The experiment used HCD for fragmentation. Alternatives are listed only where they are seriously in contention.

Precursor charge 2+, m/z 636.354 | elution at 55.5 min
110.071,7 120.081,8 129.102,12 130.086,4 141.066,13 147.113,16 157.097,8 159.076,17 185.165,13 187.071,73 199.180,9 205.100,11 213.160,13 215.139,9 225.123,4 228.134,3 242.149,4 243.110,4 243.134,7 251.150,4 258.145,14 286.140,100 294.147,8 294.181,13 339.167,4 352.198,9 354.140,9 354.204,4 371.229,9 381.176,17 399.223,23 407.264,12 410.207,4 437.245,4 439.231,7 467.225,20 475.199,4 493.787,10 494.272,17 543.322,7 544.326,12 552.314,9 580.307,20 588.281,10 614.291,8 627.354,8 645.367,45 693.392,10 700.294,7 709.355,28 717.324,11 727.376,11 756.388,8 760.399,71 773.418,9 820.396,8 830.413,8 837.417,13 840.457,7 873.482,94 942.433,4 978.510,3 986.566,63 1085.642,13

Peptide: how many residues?
11 residues.

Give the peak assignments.
286.14 [b3+]; 873.48 [y7+]; 187.07 [b2+]; 760.40 [y6+]; 986.57 [y8+]; 645.37 [y5+]; 399.22 [b4+]; 467.23 [IDTH internal]; 159.08 [a2+]; 147.11 [y1+]; 258.15 [a3+]; 1085.64 [y9+]; 294.18 [y2+]; 213.16 [VL internal]; 185.17 [VL-CO internal]; 129.10 [y1-H2O+]; 407.26 [y3+]; 544.33 [y4+]; 493.79 [y8++]; 371.23 [a4+]; 352.20 [THL internal]; 354.14 [DTH internal]; 120.08 [imm. F]; 110.07 [imm. H]; 543.32 [y9++]; 130.09 [y1-NH3+]; 251.15 [HL internal]; 437.25 [y7++]

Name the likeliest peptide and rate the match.
* GEVLIDTHLFK | confident, 99%